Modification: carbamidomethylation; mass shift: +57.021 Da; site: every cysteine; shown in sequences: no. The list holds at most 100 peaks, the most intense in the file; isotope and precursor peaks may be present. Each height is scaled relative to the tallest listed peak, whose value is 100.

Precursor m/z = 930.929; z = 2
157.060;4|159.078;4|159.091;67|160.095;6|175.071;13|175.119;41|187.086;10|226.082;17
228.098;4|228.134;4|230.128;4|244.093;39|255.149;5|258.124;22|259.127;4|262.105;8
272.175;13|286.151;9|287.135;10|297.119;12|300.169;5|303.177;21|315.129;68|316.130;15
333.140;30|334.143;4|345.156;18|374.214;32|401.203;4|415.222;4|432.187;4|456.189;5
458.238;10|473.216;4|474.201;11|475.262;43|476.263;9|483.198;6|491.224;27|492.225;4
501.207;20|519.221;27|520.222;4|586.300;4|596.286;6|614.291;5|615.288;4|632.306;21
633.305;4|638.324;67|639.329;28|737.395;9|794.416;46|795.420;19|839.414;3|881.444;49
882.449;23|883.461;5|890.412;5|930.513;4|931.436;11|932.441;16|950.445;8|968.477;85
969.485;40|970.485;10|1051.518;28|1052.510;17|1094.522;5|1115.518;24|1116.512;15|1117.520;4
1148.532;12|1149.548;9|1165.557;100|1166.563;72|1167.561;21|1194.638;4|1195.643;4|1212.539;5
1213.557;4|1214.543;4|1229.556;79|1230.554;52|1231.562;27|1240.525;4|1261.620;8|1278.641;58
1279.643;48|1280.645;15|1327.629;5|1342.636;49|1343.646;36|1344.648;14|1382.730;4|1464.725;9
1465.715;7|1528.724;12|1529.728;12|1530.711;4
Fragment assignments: 157.060 (b2-H2O), 159.078 (int SA), 159.091 (imm. W), 160.095 (imm. W iso1), 175.071 (b2), 175.119 (y1), 228.134 (int LN), 230.128 (int AW-CO), 244.093 (b3-H2O), 258.124 (int AW), 259.127 (int AW iso1), 262.105 (b3), 272.175 (int WL-CO), 286.151 (y2-NH3), 300.169 (int WL), 303.177 (y2), 315.129 (b4-H2O), 316.130 (b4-H2O iso1), 333.140 (b4), 334.143 (b4 iso1), 345.156 (int SAW), 374.214 (y3), 432.187 (int SSAW), 458.238 (y4-NH3), 475.262 (y4), 476.263 (y4 iso1), 491.224 (a5), 492.225 (a5 iso1), 501.207 (b5-H2O), 519.221 (b5), 520.222 (b5 iso1), 614.291 (b6-H2O), 632.306 (b6), 633.305 (b6 iso1), 638.324 (y5), 639.329 (y5 iso1), 737.395 (y6), 794.416 (y7), 795.420 (y7 iso1), 881.444 (y8), 882.449 (y8 iso1), 968.477 (y9), 969.485 (y9 iso1), 970.485 (y9 iso2), 1051.518 (y10-CH4SO), 1115.518 (y10), 1116.512 (y10 iso1), 1117.520 (y10 iso2), 1165.557 (y11-CH4SO), 1166.563 (y11-CH4SO iso1), 1167.561 (y11-CH4SO iso2), 1212.539 (y11-NH3), 1229.556 (y11), 1230.554 (y11 iso1), 1231.562 (y11 iso2), 1278.641 (y12-CH4SO), 1279.643 (y12-CH4SO iso1), 1280.645 (y12-CH4SO iso2), 1342.636 (y12), 1343.646 (y12 iso1), 1344.648 (y12 iso2), 1464.725 (y13-CH4SO), 1528.724 (y13), 1529.728 (y13 iso1)
Peptide: SSSAWLNM[Oxidation]SSGVYTAQR [almost certain]
Modified residues: oxidation on M8
Elemental formula: C78H121N23O28S
Theoretical neutral mass: 1859.8472 Da
Explained intensity: 87%
Bonds covered: 15 of 16
Protein: Bacterial extracellular solute-binding protein, family 7 (SPO2573, Q5LQB9)
Residues: 340-356
Species: Ruegeria pomeroyi
Precursor neutral mass: 1859.843 Da
Order not shown by the fragments: none

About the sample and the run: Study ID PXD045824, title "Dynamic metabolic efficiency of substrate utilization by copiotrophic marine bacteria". The study's record names Alteromonas macleodii and Ruegeria pomeroyi DSS-3. Experimental condition: strain: DSS-3; material: cells; medium: acetate. The sample was digested using trypsin. MS/MS acquired on Orbitrap Fusion.